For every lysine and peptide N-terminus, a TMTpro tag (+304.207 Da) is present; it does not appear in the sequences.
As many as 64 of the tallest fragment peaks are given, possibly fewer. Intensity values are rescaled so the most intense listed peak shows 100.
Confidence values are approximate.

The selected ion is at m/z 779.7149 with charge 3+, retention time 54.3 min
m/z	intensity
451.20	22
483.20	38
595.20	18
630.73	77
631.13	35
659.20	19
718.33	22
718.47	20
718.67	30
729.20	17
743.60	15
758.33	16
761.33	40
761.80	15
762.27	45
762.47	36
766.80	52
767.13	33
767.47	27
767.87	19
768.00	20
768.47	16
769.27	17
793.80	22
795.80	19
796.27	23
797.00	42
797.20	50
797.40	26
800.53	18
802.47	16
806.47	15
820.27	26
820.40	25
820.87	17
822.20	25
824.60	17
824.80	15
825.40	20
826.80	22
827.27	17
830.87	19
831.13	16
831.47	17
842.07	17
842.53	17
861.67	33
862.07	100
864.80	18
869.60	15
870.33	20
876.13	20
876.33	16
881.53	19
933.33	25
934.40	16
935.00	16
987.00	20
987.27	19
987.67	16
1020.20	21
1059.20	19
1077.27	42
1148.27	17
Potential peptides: {"TPMSVLQQAGGSM[+15.9949]MDGPGPR": 0.45, "TPMSVLQQAGGSMM[+15.9949]DGPGPR": 0.45}
The site of the modification is ambiguous.
Protein's organism: Homo sapiens
Labelled peaks (first sequence):
m/z 483.20: y5
m/z 659.20: b10^2
m/z 729.20: y7
m/z 820.27: b5
m/z 870.33: b14^2
m/z 876.13: y8
m/z 933.33: b6
m/z 934.40: b6+i
m/z 1020.20: y10
m/z 1077.27: y11
m/z 1148.27: y12

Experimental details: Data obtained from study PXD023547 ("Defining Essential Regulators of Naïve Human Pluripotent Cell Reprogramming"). The biological source of the sample is Homo sapiens. Experimental condition: material: pluripotent stem cell chromatin; extract: anti-PCGF3+5 chromatin immunoprecipitation (RIME). Digestion: trypsin. Instrument used: Orbitrap Fusion Lumos. Fragmentation used: CID. Fragments were measured at unit resolution, so match them within 0.5 m/z.